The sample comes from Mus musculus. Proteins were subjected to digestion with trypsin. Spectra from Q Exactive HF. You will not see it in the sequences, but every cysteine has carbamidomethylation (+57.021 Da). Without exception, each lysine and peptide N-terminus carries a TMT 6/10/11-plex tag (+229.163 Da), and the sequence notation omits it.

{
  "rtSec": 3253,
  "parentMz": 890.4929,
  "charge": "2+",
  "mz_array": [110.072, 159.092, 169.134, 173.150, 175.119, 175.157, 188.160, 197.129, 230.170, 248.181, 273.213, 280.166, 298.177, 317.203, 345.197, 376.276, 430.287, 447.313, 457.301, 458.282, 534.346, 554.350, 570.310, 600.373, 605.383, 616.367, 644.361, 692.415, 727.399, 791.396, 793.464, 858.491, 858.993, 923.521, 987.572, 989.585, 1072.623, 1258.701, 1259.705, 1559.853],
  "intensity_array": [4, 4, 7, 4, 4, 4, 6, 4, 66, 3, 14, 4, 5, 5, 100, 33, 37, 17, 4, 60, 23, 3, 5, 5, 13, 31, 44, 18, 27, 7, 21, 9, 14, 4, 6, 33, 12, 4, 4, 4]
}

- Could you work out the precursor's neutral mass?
  In daltons, 1778.971, from (m/z − 1.00728) × 2.

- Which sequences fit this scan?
  DIWM[Oxidation]PVTSASAK
Reliability: 99%

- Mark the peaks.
  m/z 159.09: immonium W
m/z 169.13: int. PV-CO
m/z 197.13: int. PV
m/z 230.17: cleaved tag
m/z 280.17: int. PVT-H2O
m/z 298.18: int. PVT
m/z 317.20: a1
m/z 345.20: b1
m/z 376.28: y1
m/z 430.29: a2
m/z 447.31: y2
m/z 458.28: b2
m/z 534.35: y3
m/z 605.38: y4
m/z 616.37: a3
m/z 644.36: b3
m/z 692.42: y5
m/z 727.40: b4-CH4SO
m/z 791.40: b4
m/z 793.46: y6
m/z 858.49: precursor-CH4SO(2+)
m/z 858.99: precursor-CH4SO(2+)+i
m/z 923.52: b6-CH4SO
m/z 989.59: y8
m/z 1072.62: y9-CH4SO
m/z 1258.70: y10-CH4SO
m/z 1259.71: y10-CH4SO+i

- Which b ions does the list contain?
  b1, b2, b3 and b4.